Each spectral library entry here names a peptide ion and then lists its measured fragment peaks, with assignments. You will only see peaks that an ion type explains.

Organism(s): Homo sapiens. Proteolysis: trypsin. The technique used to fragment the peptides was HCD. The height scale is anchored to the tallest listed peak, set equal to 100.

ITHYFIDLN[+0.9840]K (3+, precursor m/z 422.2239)
110.072|31 = imm(H)
120.081|34 = imm(F)
129.103|30 = y1-H2O
130.087|26 = y1-NH3
136.076|34 = imm(Y)
147.113|38 = y1
201.124|29 = internal ID-CO
211.120|11 = internal TH-CO
221.104|4 = internal TH-H2O
229.119|25 = internal ID
239.114|100 = internal TH
244.130|12 = y2-H2O
245.113|5 = y2-NH3
262.140|82 = y2
273.136|9 = internal HY-CO
283.144|12 = internal YF-CO
301.129|17 = internal HY
311.138|13 = internal YF
334.188|11 = b3-H2O
344.145|7 = internal DLN[+0.9840]
352.199|32 = b3
375.224|53 = y3
376.187|8 = internal FID
384.167|3 = internal THY-H2O
402.179|48 = internal THY
448.201|3 = internal HYF
457.230|4 = internal IDLN[+0.9840]
472.241|3 = y4-H2O
473.225|7 = y4-NH3
487.268|14 = a4
490.252|100 = y4
515.262|33 = b4
525.767|27 = y8++
539.250|11 = internal YFID
561.282|3 = internal HYFI
576.291|32 = y9++
603.335|38 = y5
634.335|22 = a5
644.321|10 = b5-H2O
662.329|44 = b5
750.404|28 = y6
890.439|8 = b7
895.454|3 = y7-H2O
913.467|81 = y7
Est. probability: 99%

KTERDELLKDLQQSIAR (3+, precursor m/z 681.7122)
175.119|44 = y1
185.128|13 = internal IA
201.124|18 = internal SI
216.098|24 = internal QS
242.186|9 = internal LK
244.129|7 = internal KD
246.156|12 = y2
357.213|8 = internal LKD
359.240|11 = y3
380.183|8 = b6++
436.728|21 = b7++
446.272|44 = y4
493.269|14 = b8++
529.802|23 = y9++
557.318|19 = b9++
574.331|64 = y5
605.825|28 = b10-H2O++
614.830|44 = b10++
630.319|13 = b5
671.375|22 = b11++
675.710|13 = parent-H2O+++
676.039|32 = parent-NH3+++
685.361|18 = y6-NH3
702.390|79 = y6
759.362|25 = b6
815.474|56 = y7
844.450|11 = a7
855.418|7 = b7-NH3
872.450|47 = b7
913.475|9 = y8-NH3
930.501|100 = y8
957.539|29 = a8
968.503|9 = b8-NH3
985.531|54 = b8
1058.598|30 = y9
1113.627|10 = b9
1228.661|9 = b10
Est. probability: 99%